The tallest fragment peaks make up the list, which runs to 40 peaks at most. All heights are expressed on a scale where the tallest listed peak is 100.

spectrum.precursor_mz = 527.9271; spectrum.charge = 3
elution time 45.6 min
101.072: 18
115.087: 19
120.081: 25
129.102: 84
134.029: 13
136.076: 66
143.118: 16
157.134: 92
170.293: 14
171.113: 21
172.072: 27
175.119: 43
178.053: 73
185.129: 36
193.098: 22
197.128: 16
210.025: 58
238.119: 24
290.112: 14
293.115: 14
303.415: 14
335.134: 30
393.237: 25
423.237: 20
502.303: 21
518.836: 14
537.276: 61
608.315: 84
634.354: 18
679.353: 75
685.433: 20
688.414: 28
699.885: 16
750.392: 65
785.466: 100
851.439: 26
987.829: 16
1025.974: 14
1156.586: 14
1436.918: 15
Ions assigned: immonium F (120.081), immonium Y (136.076), b2 (172.072), y1 (175.119), b3 (335.134), y3 (423.237), y4 (537.276), y5 (608.315), y6 (679.353), y7 (750.392), y8 (851.439)
Likeliest peptide: NGYELGPTAAANFTR (prob. 0.99)
Mods: none
Molecular formula: C69H104N20O23
Calculated monoisotopic mass: 1580.7583 Da
Intensity explained: 38%
Measured neutral mass: 1580.759 Da
Residues whose order the peaks leave open: N1-G2, E4-P7, F13-T14

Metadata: Proteolytic enzyme: trypsin. The spectra come from Q Exactive, and fragmentation was by HCD.